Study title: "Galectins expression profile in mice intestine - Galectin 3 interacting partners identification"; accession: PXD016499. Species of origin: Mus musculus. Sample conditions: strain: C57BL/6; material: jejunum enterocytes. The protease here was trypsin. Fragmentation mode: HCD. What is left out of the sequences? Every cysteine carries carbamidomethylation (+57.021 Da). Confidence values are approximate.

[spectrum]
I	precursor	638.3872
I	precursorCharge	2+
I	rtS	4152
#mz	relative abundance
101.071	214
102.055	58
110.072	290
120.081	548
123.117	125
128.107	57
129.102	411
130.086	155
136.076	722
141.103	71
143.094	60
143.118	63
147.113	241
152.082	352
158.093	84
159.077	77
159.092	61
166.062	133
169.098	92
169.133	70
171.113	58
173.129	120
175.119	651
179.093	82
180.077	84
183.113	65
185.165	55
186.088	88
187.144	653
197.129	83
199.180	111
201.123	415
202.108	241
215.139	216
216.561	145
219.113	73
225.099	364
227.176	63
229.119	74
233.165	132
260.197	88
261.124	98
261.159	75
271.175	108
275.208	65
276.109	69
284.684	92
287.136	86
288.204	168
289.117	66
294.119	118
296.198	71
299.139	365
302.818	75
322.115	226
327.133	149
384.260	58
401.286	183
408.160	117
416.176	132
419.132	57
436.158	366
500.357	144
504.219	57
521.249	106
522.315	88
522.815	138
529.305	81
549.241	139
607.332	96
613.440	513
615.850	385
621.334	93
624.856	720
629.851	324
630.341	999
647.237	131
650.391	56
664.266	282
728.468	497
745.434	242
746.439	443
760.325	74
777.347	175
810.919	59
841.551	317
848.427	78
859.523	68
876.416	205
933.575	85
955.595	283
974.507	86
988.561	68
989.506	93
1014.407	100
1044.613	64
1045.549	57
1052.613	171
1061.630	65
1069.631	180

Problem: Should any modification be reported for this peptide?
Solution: No, none to report.

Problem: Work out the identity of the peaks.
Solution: imm. Q 101.07; imm. F 120.08; y1-H2O 129.10; y1-NH3 130.09; y1 147.11; a2 187.14; b2-H2O 197.13; b2 215.14; y2 275.21; y9-H2O(2+) 522.32; y9-NH3(2+) 522.82; y5 650.39; y6-NH3 746.44; y7-NH3 859.52; y8 933.58; y9-NH3 1044.61; y9 1061.63

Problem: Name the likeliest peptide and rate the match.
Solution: TIQGLIDFIKK
Estimated confidence: 99%
Competing matches: none found